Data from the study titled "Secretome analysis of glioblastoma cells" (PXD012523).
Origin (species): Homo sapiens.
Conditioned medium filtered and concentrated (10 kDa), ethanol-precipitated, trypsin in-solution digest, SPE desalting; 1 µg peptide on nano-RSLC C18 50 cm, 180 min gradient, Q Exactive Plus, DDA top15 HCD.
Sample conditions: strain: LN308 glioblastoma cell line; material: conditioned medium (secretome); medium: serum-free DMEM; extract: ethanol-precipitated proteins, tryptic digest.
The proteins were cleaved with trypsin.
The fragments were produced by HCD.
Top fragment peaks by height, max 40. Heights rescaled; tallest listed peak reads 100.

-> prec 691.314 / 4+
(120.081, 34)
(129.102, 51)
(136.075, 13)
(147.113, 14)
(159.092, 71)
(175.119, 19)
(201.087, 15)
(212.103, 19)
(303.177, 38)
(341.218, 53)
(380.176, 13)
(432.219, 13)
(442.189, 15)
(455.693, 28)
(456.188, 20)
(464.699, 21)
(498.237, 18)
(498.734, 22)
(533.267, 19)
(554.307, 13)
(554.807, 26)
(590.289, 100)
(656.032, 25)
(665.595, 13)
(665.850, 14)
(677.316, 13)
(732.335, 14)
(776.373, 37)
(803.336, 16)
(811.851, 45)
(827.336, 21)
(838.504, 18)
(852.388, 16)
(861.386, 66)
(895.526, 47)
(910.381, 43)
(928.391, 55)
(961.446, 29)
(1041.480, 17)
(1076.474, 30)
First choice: FNAHGDANTIVC(cam)NSK(cam)DGGAWGTEQR
Match confidence: likely
Observed mass: 2761.227 Da
Marked peaks:
(120.081, 34) "imm(F)"
(129.102, 51) "?"
(136.075, 13) "?"
(147.113, 14) "?"
(159.092, 71) "imm(W)"
(175.119, 19) "y1"
(201.087, 15) "?"
(212.103, 19) "?"
(303.177, 38) "y2"
(341.218, 53) "?"
(380.176, 13) "y6-NH3 2+"
(432.219, 13) "y3"
(442.189, 15) "?"
(455.693, 28) "b9-H2O 2+"
(456.188, 20) "b9-NH3 2+"
(464.699, 21) "b9 2+"
(498.237, 18) "?"
(498.734, 22) "?"
(533.267, 19) "y4"
(554.307, 13) "?"
(554.807, 26) "?"
(590.289, 100) "y5"
(656.032, 25) "?"
(665.595, 13) "?"
(665.850, 14) "?"
(677.316, 13) "?"
(732.335, 14) "?"
(776.373, 37) "y6"
(803.336, 16) "y14-NH3 2+"
(811.851, 45) "y14 2+"
(827.336, 21) "b8"
(838.504, 18) "?"
(852.388, 16) "y15-H2O 2+"
(861.386, 66) "y15 2+"
(895.526, 47) "?"
(910.381, 43) "b9-H2O"
(928.391, 55) "b9"
(961.446, 29) "y9"
(1041.480, 17) "b10"
(1076.474, 30) "y10"